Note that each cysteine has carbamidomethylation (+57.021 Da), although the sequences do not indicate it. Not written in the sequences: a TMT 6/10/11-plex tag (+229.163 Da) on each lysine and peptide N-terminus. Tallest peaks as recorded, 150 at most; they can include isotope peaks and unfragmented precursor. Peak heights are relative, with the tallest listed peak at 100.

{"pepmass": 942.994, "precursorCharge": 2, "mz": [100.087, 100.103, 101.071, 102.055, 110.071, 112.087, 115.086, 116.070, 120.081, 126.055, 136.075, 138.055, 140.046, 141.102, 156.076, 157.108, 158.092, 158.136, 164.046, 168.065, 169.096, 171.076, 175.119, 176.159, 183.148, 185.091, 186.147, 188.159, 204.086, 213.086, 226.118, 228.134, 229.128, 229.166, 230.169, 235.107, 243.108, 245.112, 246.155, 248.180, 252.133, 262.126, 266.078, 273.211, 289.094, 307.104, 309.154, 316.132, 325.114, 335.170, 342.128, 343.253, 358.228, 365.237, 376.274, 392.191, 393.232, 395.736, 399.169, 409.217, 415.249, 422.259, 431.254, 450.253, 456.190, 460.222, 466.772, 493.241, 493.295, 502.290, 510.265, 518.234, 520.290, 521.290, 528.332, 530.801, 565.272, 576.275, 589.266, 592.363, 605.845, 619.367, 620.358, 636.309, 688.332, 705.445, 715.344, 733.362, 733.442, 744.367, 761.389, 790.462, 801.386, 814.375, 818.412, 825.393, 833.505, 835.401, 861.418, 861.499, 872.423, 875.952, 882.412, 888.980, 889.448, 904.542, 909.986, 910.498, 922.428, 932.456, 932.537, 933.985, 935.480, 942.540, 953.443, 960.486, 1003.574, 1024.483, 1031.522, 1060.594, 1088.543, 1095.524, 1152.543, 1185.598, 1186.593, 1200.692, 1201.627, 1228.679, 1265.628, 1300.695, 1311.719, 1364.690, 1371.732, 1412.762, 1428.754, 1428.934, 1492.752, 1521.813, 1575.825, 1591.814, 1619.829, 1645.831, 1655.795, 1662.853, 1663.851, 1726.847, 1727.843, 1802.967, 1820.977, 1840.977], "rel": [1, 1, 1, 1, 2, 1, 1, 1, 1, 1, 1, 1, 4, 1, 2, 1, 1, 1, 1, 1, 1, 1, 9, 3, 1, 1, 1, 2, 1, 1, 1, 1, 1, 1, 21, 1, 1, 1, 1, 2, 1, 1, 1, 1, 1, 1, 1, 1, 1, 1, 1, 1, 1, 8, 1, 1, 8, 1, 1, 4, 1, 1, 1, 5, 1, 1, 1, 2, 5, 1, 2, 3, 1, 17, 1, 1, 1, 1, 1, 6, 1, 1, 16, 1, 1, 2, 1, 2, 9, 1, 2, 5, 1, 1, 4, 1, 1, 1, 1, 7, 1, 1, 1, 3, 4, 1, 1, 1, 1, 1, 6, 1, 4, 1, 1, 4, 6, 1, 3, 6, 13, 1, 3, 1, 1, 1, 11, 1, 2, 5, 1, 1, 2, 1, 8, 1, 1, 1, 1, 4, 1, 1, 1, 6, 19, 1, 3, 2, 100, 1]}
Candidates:
* YGAVLGAAAGPAM[Oxidation]TYAR (0.99)
Elemental formula: C81[13C]4H134N21[15N]O24S
Explained intensity: 51%
Protein match: Uncharacterized protein (NEMVEDRAFT_v1g180953, A7RQZ2)
Interpreted peaks: 230.169 cleaved tag, 521.290 b(3), 620.358 b(4), 1088.543 y(12)-CH4SO, 1201.627 y(13)-CH4SO, 733.442 b(5), 175.119 y(1), 365.237 a(1), 1428.754 y(16)-CH4SO, 393.232 b(1), 861.499 b(7), 1003.574 b(9), 932.537 b(8), 1060.594 b(10), 592.363 a(4), 450.253 b(2), 1300.695 y(14)-CH4SO, 790.462 b(6), 493.295 a(3), 960.486 y(10)-CH4SO, 409.217 y(3), 889.448 y(9)-CH4SO, 818.412 y(8)-CH4SO, 1031.522 y(11)-CH4SO, 1152.543 y(12), 761.389 y(7)-CH4SO, 705.445 a(5), 1371.732 y(15)-CH4SO, 510.265 y(4), 1265.628 y(13), 493.241 y(4)-NH3, 392.191 y(3)-NH3, 136.075 Imm-Y, 112.087 Imm-R-NH3, 158.092 y(1)-NH3, 833.505 a(7), 1228.679 b(12), 933.985 precursor-H2O(2+), 882.412 y(8), 229.128 y(2)-NH3, 246.155 y(2), 1492.752 y(16), 1095.524 y(11), 953.443 y(9), 226.118 internal AGP, 1200.692 a(12), 1364.690 y(14), 1024.483 y(10), 904.542 a(8), 157.108 y(1)-H2O, 422.259 a(2), 825.393 y(7), 1311.719 b(13)-CH4SO, 1412.762 b(14)-CH4SO, 316.132 internal PAM[Oxidation], 1575.825 b(15)-CH4SO, 228.134 internal GAV

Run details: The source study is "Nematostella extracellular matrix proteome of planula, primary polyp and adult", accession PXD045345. Sample species: Nematostella vectensis. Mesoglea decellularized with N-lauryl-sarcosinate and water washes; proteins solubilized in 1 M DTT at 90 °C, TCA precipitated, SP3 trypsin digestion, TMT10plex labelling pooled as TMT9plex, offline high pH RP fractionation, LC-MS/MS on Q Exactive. Sample details: material: decellularized mesoglea (extracellular matrix). Proteolysis: trypsin. For these measurements the instrument was Q Exactive.